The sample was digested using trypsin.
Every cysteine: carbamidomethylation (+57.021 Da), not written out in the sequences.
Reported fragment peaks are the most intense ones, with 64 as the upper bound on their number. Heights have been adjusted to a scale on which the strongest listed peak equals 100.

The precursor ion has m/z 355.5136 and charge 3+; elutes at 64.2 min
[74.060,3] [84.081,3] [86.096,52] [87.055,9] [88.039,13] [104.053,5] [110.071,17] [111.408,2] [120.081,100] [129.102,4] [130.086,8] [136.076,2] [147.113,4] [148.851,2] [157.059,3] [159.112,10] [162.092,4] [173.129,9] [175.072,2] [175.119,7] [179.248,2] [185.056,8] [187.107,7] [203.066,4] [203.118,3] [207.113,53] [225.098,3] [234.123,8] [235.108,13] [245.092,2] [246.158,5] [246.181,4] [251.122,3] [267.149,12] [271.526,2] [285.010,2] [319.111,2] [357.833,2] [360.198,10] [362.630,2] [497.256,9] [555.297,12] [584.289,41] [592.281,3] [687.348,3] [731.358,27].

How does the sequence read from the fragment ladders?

Precursor at m/z 355.5136 and 3+, hence neutral mass 1063.519 Da.

y ladder as read from the C-terminus, with water plus a proton (19.018) as the base:
y1 175.119: +156.101 = R
y2 246.158: +71.039 = A
y3 360.198: +114.040 = N
y4 497.256: +137.058 = H
y5 584.289: +87.033 = S
y6 731.358: +147.069 = F
What is left from the last y ion to MH+: 333.17 = unidentified residues

From these steps alone: [gap 333.17]FSHNAR.

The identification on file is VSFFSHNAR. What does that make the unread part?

The gap of 333.17 is VSF, calculated 333.169.
Its calculated mass is 1063.520 Da, and the precursor gives 1063.519.

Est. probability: 99%
Explained peaks:
120.081: imm(F)
207.113: internal SF-CO
584.289: y5
731.358: y6
110.071: imm(H)
235.108: internal SF
159.112: a2
360.198: y3
87.055: imm(N)
497.256: y4
175.119: y1
187.107: b2
246.158: y2
225.098: internal SH